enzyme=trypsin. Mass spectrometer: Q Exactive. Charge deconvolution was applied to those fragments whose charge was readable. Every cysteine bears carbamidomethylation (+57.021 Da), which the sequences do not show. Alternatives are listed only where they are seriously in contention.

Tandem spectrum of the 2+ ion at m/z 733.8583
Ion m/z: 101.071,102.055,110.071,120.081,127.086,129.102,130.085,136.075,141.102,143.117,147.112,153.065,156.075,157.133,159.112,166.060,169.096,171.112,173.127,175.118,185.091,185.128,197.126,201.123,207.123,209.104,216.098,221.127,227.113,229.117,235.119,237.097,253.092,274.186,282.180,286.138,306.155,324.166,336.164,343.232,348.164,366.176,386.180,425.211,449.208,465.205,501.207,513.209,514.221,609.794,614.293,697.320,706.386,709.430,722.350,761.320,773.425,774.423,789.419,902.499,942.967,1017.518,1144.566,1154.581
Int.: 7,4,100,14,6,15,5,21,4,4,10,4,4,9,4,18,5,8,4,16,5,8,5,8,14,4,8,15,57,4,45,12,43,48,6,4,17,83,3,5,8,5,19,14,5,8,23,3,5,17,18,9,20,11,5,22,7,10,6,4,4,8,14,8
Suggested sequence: TFHDLM[Oxidation]PAITPHA - firm
Modified residues: oxidation on M6
Theoretical neutral mass: 1465.7024 Da
Error: -0.2 ppm
Intensity explained: 66%
Cleavages seen: 9 of 12
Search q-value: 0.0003
Precursor neutral mass: 1465.702 Da
Assigned peaks: 110.071 (immonium H) | 120.081 (immonium F) | 141.102 (internal PA-28) | 157.133 (internal AI-28) | 169.096 (internal PA) | 185.128 (internal AI) | 201.123 (internal DL-28) | 207.123 (internal PH-28) | 209.104 (y2-18) | 221.127 (a2) | 227.113 (y2) | 229.117 (internal DL) | 235.119 (internal PH) | 253.092 (internal HD) | 282.180 (internal PAI) | 306.155 (y3-18) | 324.166 (y3) | 336.164 (internal TPH) | 366.176 (internal HDL) | 386.180 (b3) | 425.211 (y4) | 465.205 (b8^2) | 501.207 (b4) | 513.209 (internal HDLM[Oxidation]) | 609.794 (y11^2) | 614.293 (b5) | 706.386 (y7) | 761.320 (b6) | 789.419 (y8-64) | 902.499 (y9-64)